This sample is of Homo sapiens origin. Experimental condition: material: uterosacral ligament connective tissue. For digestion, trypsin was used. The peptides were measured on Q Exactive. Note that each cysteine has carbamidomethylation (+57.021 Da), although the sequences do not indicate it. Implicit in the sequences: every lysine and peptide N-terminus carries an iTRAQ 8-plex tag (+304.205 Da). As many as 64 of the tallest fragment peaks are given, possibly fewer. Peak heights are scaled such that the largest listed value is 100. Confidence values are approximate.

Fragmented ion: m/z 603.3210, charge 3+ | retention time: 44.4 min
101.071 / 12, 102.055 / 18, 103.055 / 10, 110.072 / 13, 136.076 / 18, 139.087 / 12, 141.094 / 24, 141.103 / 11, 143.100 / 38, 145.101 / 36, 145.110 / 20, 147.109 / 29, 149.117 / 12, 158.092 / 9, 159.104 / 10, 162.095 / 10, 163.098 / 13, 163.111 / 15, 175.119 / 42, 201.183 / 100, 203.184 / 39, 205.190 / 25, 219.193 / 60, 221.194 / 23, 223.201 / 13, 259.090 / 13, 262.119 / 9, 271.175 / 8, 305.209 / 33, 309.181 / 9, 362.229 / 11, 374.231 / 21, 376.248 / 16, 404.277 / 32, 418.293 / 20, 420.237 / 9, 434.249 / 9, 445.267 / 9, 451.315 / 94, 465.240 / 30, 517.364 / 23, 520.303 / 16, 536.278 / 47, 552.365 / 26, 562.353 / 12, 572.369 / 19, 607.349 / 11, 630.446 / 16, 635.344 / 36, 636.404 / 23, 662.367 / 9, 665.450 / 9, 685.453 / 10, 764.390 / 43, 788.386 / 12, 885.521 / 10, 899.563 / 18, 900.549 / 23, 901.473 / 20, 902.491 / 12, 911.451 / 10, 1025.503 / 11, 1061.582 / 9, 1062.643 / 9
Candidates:
#1 CAVEFNFGQK, 99%
Elemental formula: C67[13C]14H126N20[15N]2O22S
Mass error: -7.5 ppm
Matched intensity: 28%
Backbone bonds with an ion: 8 of 9
Source protein: Heterogeneous nuclear ribonucleoprotein U (HNRNPU, Q00839)
Protein positions: 453-462
Taxon: Homo sapiens
Order taken from the database: G8-Q9
Matched peaks:
101.071 imm(Q)
102.055 imm(E)
305.209 tag ion
451.315 y1
465.240 b1
536.278 b2
562.353 y2-NH3
607.349 a3
635.344 b3
636.404 y3
764.390 b4
911.451 b5
1025.503 b6